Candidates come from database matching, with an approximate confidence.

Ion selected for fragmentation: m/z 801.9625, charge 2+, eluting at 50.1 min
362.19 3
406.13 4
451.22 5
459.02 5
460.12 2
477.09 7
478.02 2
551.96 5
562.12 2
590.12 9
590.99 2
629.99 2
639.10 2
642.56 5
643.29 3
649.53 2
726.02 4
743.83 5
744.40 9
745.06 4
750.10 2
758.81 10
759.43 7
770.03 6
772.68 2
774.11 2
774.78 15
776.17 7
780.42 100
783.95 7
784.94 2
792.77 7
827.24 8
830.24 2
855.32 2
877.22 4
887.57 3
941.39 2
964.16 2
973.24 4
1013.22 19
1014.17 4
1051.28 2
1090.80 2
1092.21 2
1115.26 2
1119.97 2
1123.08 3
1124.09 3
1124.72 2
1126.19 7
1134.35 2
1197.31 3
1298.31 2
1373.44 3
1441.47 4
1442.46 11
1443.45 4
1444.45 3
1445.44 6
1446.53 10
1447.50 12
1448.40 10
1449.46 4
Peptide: [TMTpro]-TAIGETSSTK[TMTpro]
Probability correct: 99%
Molecular formula: C56[13C]14H121N13[15N]4O24
Calculated mass: 1601.9121 Da
Error: -1.1 ppm
Share of listed intensity explained: 26%
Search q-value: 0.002
Measured neutral mass: 1601.910 Da
Peptide ends: one end was not made by the enzyme
Order taken from the database: G4-E5
Identified fragments:
362.19 3 ?
406.13 4 b1
451.22 5 y1
459.02 5 b2-H2O
460.12 2 b2-H2O M+1
477.09 7 b2
478.02 2 b2 M+1
551.96 5 y2
562.12 2 ?
590.12 9 b3
590.99 2 b3 M+1
629.99 2 ?
639.10 2 ?
642.56 5 ?
643.29 3 ?
649.53 2 ?
726.02 4 y4
743.83 5 ?
744.40 9 ?
745.06 4 ?
750.10 2 ?
758.81 10 ?
759.43 7 ?
770.03 6 ?
772.68 2 ?
774.11 2 ?
774.78 15 ?
776.17 7 b5
780.42 100 ?
783.95 7 ?
784.94 2 ?
792.77 7 precursor-H2O^2
827.24 8 y5
830.24 2 ?
855.32 2 ?
877.22 4 b6
887.57 3 ?
941.39 2 ?
964.16 2 b7
973.24 4 ?
1013.22 19 y7
1014.17 4 y7 M+1
1051.28 2 b8
1090.80 2 ?
1092.21 2 ?
1115.26 2 ?
1119.97 2 ?
1123.08 3 ?
1124.09 3 ?
1124.72 2 ?
1126.19 7 ?
1134.35 2 b9-H2O
1197.31 3 y9
1298.31 2 ?
1373.44 3 ?
1441.47 4 ?
1442.46 11 ?
1443.45 4 ?
1444.45 3 ?
1445.44 6 ?
1446.53 10 ?
1447.50 12 ?
1448.40 10 ?
1449.46 4 ?

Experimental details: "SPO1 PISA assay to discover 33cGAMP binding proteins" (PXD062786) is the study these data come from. Sample: Bacillus phage SPO1. Infected lysate plus ligand (200 µM) heated 48–58 °C; soluble fraction reduced, alkylated, precipitated, trypsin/LysC digested, TMTpro 16-plex labelled, pooled, high-pH fractionated (6); Orbitrap Eclipse with FAIMS, 180-min nanoLC, SPS-MS3 quantification. Conditions of this sample: material: phage-infected cell lysate; extract: soluble protein after heat treatment (PISA); multiplexed conditions: buffer control, 3′3′-cGAMP 200 µM, 3′3′-cGG 200 µM; heat gradient 48–58 °C. Enzyme: trypsin. Instrument: Orbitrap Eclipse; fragmentation: CID. Fragment tolerance: 0.5 m/z.